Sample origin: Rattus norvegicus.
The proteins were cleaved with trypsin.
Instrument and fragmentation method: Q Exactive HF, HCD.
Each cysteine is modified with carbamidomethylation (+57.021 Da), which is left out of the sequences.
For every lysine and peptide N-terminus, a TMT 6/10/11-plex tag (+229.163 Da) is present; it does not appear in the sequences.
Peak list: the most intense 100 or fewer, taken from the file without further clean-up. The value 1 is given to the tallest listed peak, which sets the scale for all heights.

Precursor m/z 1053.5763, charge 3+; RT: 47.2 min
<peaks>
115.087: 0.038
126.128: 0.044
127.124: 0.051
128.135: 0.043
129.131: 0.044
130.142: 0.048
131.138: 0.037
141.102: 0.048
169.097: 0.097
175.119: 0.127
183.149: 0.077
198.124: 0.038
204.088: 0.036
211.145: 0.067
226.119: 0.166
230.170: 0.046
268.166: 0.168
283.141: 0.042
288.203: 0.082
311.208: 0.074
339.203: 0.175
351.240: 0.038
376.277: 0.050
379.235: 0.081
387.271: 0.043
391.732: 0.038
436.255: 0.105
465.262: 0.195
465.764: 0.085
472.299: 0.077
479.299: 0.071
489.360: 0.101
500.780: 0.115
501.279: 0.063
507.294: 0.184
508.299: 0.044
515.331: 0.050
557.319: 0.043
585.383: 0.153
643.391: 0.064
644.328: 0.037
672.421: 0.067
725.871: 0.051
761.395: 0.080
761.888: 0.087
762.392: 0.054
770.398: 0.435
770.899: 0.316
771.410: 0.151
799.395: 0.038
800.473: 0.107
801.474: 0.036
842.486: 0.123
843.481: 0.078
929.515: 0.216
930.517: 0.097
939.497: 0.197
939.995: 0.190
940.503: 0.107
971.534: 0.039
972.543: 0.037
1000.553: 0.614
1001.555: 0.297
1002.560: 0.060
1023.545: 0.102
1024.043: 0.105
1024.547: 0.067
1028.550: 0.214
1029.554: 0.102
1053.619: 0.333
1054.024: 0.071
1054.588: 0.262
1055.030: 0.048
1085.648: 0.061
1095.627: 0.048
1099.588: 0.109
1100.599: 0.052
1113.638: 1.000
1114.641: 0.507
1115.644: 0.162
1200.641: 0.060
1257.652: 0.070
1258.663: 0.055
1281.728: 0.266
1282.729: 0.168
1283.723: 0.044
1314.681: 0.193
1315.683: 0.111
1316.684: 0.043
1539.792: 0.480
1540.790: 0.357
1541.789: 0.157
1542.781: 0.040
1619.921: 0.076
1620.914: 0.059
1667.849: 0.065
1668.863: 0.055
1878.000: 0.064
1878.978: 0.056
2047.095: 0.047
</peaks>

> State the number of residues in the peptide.
29 residues in total.

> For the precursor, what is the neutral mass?
3157.707 Da, i.e. (m/z − 1.00728) × 3.

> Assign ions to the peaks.
b8 at 1113.638; b7 at 1000.553; b8 iso1 at 1114.641; y15 at 1539.792; y15++ at 770.398; y15 iso1 at 1540.790; y15++ iso1 at 770.899; b7 iso1 at 1001.555; b10 at 1281.728; b6 at 929.515; y9 at 1028.550; y19++ at 939.497; y13 at 1314.681; y19++ iso1 at 939.995; int(PAPLGA) at 507.294; int(APLG) at 339.203; int(PLG) at 268.166; b10 iso1 at 1282.729; int(PQ) at 226.119; b8 iso2 at 1115.644; y15 iso2 at 1541.789; b3 at 585.383; y1 at 175.119; y7 at 842.486; y13 iso1 at 1315.683; y10 at 1099.588; b5 at 800.473; y19++ iso2 at 940.503; int(PAPLG) at 436.255; y21++ iso1 at 1024.043; y21++ at 1023.545; y9 iso1 at 1029.554; b6 iso1 at 930.517; int(PA) at 169.097; y15-NH3++ at 761.888; y2 at 288.203; int(LPAP) at 379.235; y15-H2O++ at 761.395; b2 at 472.299; int(LP-CO) at 183.149; b14 at 1619.921; y12 at 1257.652; b4 at 672.421; y21++ iso2 at 1024.547; int(LP) at 211.145; y17 at 1667.849; y5 at 643.391; y19 at 1878.000; a8 at 1085.648; b7 iso2 at 1002.560; y11 at 1200.641; b14 iso1 at 1620.914; y17 iso1 at 1668.863; y12 iso1 at 1258.663; y15-NH3++ iso1 at 762.392; y10 iso1 at 1100.599; reporter ion at 127.124; y4 at 515.331; reporter ion at 130.142; int(PA-CO) at 141.102; b8-H2O at 1095.627; cleaved tag at 230.170; int(PAPLGA) iso1 at 508.299; reporter ion at 129.131; reporter ion at 126.128; b10 iso2 at 1283.723; reporter ion at 128.135; y13 iso2 at 1316.684; y3 at 387.271; int(PQG) at 283.141; y15 iso3 at 1542.781; y8 at 971.534; int(PQ-CO) at 198.124; reporter ion at 131.138; y8 iso1 at 972.543; b5 iso1 at 801.474

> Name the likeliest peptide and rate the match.
EILSQEALPAPLGAPQGGTAGEAQQQVLR
How sure: very high
Lower-ranked matches: none

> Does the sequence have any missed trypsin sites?
None present.

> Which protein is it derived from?
Kinesin light chain 3 (Klc3, Q68G30), residues 400 to 428.